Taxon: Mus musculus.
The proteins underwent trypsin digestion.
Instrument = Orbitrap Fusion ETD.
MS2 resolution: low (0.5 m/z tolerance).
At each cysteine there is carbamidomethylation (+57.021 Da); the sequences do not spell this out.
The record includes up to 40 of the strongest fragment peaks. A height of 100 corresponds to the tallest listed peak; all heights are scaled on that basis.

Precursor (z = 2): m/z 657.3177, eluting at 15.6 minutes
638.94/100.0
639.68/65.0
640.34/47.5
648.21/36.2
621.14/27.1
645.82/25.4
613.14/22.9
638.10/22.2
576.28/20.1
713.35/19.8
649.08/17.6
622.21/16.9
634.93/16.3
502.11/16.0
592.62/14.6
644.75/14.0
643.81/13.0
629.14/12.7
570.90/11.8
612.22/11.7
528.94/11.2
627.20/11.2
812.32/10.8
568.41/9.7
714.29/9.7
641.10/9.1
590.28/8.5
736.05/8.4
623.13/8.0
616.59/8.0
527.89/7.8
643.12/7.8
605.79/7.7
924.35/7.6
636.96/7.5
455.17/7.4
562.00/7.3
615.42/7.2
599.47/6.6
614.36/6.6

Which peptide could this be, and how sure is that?
(ac)-MEQAVHGESKR [confident]

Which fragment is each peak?
502.11 is b4+, 570.90 is y10++, 576.28 is y5+, 648.21 is precursor-H2O++, 713.35 is y6+, 714.29 is y6+ iso1, 812.32 is y7+, 924.35 is b8+

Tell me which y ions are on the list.
y5, y6, y7 and y10.

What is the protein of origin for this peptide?
Sterol-4-alpha-carboxylate 3-dehydrogenase, decarboxylating (Nsdhl, Q9R1J0), residues 1 to 11.

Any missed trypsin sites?
1, C-terminal to K10.

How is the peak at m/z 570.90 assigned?
Peak m/z 570.90 -> y10++: the last 10 residues (EQAVHGESKR), charge 2+.